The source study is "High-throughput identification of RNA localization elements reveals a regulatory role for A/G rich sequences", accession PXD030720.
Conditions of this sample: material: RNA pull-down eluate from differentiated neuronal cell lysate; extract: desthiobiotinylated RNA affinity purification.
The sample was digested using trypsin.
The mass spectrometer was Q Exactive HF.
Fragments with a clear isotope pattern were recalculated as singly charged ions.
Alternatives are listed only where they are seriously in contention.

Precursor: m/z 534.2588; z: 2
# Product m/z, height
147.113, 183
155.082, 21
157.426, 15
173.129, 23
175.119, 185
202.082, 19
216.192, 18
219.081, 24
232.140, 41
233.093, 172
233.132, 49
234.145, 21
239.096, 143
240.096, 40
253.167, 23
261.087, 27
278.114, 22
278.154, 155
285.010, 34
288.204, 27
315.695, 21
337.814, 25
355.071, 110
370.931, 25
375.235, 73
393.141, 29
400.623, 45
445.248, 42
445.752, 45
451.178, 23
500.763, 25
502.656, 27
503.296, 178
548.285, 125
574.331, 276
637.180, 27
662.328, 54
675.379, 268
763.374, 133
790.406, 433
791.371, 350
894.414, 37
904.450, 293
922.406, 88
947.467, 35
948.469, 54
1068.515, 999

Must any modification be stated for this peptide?
No.

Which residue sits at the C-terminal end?
Arginine [R].

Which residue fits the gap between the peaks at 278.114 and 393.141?
The match is aspartate (D): gap 115.027, residue mass 115.027.

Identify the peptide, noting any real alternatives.
1. YNDTAQSLR [99%]

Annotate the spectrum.
790.406,y7
904.450,y8
574.331,y5
675.379,y6
175.119,y1
503.296,y4
375.235,y3
393.141,b3
261.087,b2-NH3
288.204,y2
278.114,b2